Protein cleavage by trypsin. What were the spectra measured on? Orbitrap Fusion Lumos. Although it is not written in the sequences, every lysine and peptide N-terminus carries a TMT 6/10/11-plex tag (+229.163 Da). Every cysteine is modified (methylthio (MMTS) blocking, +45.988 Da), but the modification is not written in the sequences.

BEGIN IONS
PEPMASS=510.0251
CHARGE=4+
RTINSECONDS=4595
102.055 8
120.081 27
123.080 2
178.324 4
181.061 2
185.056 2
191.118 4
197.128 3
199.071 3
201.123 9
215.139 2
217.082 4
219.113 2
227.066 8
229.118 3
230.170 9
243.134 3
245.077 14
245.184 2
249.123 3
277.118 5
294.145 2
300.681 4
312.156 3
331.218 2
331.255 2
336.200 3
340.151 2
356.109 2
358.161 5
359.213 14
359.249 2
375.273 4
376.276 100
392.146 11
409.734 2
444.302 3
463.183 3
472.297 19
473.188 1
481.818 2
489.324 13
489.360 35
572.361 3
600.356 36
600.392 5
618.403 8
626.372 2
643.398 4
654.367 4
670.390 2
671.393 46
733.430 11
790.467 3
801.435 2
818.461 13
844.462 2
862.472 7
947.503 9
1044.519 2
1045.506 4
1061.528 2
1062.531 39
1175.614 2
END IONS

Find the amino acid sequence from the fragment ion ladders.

Precursor: m/z 510.0251; charge: 4+; neutral mass: 2036.071 Da.

y series | from C-terminus | start H2O + H+ (19.018):
y1 376.276: +357.258 = K(+229.16)
y2 489.360: +113.084 = L/I
y3 618.403: +129.043 = E
y4 733.430: +115.027 = D
y5 862.472: +129.042 = E
From the end of the y ladder to the whole peptide (MH+): 1174.61 = an unread stretch

The b ions, taken from the N-terminus, build up from a proton (1.007):
b1 359.213: +358.206 = E with the terminal +229.16
b2 472.297: +113.084 = L/I
b3 600.356: +128.059 = Q
b4 671.393: +71.037 = A
b5 818.461: +147.068 = F
b6 947.503: +129.042 = E
b7 1062.531: +115.028 = possibly D
b8 1175.614: +113.083 = L/I

That gives ELQAFE{115.028}LEDELK; these steps do not settle the rest. Mass does not tell L from I, so L stands for either.

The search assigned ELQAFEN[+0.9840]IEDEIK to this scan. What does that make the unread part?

The gap of 115.028 is N[+0.9840], calculated 115.027.
The whole peptide comes to 2036.072 Da, against 2036.071 measured.

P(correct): 0.99
Assignments:
102.055,imm E
120.081,imm F
191.118,int(AF-CO)
201.123,int(N[+0.9840]I-CO)
215.139,int(IE-CO)
217.082,int(EN[+0.9840]-CO)
219.113,int(AF)
227.066,int(EN[+0.9840]-H2O)
229.118,int(N[+0.9840]I)
230.170,whole tag
243.134,int(IE)
245.077,int(EN[+0.9840])
245.184,y2²⁺
249.123,int(FE-CO)
277.118,int(FE)
331.218,a1
340.151,int(EN[+0.9840]I-H2O)
358.161,int(EN[+0.9840]I)
359.213,b1
359.249,y1-NH3
376.276,y1
392.146,int(FEN[+0.9840])
444.302,a2
463.183,int(AFEN[+0.9840])
472.297,b2
473.188,int(N[+0.9840]IED)
489.360,y2
572.361,a3
600.356,b3
600.392,y3-H2O
618.403,y3
643.398,a4
654.367,b4-NH3
671.393,b4
733.430,y4
790.467,a5
801.435,b5-NH3
818.461,b5
844.462,y5-H2O
862.472,y5
947.503,b6
1044.519,b7-H2O
1045.506,b7-NH3
1062.531,b7
1175.614,b8